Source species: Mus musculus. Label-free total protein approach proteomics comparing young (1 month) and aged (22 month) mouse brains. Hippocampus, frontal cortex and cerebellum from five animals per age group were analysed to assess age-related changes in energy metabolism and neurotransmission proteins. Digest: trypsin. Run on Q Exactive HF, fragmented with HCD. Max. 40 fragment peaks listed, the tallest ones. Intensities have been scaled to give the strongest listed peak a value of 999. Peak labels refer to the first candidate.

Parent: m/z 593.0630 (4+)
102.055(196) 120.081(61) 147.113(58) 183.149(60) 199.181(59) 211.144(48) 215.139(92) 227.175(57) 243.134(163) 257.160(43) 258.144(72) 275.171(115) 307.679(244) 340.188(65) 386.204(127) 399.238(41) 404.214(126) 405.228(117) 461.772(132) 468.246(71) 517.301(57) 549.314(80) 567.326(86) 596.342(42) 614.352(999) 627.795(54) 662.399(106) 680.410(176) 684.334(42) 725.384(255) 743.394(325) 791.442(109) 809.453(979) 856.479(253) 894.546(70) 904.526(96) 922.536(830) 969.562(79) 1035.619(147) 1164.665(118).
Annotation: 147.11 = y1, 627.80 = b10^2, 684.33 = b11^2, 549.31 = y10-18^2, 102.06 = E immonium, 120.08 = F immonium
Proposed sequence: FRRTETDFSNLFAQDLLPAK (weak)
Looks chimeric with: EIRPALELLEPIEQK, 3+, precursor 593.34. Ions: 243.13 = b2, 275.17 = y2, 399.24 = b3, 404.21 = y3, 517.30 = y4, 567.33 = b5, 614.35 = y5, 680.41 = b6, 743.39 = y6, 809.45 = b7, 856.48 = y7, 922.54 = b8, 969.56 = y8, 1035.62 = b9, 1164.67 = b10